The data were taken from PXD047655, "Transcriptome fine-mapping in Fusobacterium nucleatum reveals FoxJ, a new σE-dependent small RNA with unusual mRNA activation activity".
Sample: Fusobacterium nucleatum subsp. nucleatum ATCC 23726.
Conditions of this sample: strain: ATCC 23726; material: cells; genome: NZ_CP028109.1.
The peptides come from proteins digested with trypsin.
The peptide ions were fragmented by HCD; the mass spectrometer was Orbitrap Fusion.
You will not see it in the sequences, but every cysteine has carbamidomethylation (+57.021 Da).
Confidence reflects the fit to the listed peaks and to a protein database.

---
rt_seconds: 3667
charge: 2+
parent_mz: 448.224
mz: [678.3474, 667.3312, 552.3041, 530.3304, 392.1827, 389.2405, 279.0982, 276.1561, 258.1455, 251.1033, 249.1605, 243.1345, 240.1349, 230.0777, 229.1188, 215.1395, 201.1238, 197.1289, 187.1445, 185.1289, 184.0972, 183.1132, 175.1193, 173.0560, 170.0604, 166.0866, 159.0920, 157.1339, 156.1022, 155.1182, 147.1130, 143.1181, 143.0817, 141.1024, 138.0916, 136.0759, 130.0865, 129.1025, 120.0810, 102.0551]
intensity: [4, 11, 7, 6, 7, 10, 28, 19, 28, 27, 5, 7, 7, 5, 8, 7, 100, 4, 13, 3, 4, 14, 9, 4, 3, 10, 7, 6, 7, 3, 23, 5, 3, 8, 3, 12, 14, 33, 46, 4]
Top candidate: DLDYLEK
ID confidence: 0.99
Alternatives: n/a
PTMs: none
Monoisotopic mass: 894.4335 Da
Explained intensity: 66%
Measured neutral mass: 894.433 Da
Matched peaks: 102.0551 immonium E | 129.1025 y1-H2O | 130.0865 y1-NH3 | 136.0759 immonium Y | 147.1130 y1 | 201.1238 a2 | 215.1395 internal-LE-CO | 229.1188 b2 | 243.1345 internal-LE | 251.1033 internal-DY-CO | 258.1455 y2-H2O | 276.1561 y2 | 279.0982 internal-DY | 389.2405 y3 | 392.1827 internal-LDY | 552.3041 y4 | 667.3312 y5